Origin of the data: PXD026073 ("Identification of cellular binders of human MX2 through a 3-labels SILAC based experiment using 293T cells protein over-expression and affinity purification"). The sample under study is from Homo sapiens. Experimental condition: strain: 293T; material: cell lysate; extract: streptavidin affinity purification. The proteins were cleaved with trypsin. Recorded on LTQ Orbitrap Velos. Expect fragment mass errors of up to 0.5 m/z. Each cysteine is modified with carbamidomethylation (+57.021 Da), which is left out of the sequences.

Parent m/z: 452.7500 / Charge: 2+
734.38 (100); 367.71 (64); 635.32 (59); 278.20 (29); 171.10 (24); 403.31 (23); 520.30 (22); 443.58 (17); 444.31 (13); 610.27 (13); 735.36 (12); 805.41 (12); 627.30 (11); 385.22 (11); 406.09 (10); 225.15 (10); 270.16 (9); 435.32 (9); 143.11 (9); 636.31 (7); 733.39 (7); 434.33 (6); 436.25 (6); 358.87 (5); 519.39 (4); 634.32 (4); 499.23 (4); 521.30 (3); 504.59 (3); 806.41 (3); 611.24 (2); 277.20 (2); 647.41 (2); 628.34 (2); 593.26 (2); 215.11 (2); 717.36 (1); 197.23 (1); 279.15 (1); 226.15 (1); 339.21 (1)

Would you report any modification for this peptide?
Yes, modified as follows: a heavy SILAC label on R8.

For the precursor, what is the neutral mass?
903.485 Da, where the mass equals 2 times (m/z − 1.00728).

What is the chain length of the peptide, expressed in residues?
Its length is 8 residues.

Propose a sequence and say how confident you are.
VAVDNQPR(+6.02)
Match probability: 0.99

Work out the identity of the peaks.
278.20 is y2, 520.30 is y4, 635.32 is y5, 734.38 is y6, 367.71 is y6²⁺, 805.41 is y7, 403.31 is y7²⁺, 171.10 is b2, 270.16 is b3, 385.22 is b4, 499.23 is b5, 627.30 is b6, 717.36 is y6-NH3, 358.87 is y6-H2O²⁺, 610.27 is b6-NH3, 143.11 is a2, 443.58 is precursor-H2O²⁺, 521.30 is y4+i, 611.24 is b6-NH3+i, 628.34 is b6+i, 636.31 is y5+i, 735.36 is y6+i, 806.41 is y7+i

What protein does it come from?
Interferon-induced GTP-binding protein Mx2 (MX2, P20592), residues 232 to 239.

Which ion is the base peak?
m/z 734.38 = y6; the last 6 residues (VDNQPR), charge 1+.

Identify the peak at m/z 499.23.
The signal at m/z 499.23 is annotated b5: the first 5 residues (VAVDN), charge 1+.

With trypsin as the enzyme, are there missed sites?
None were missed.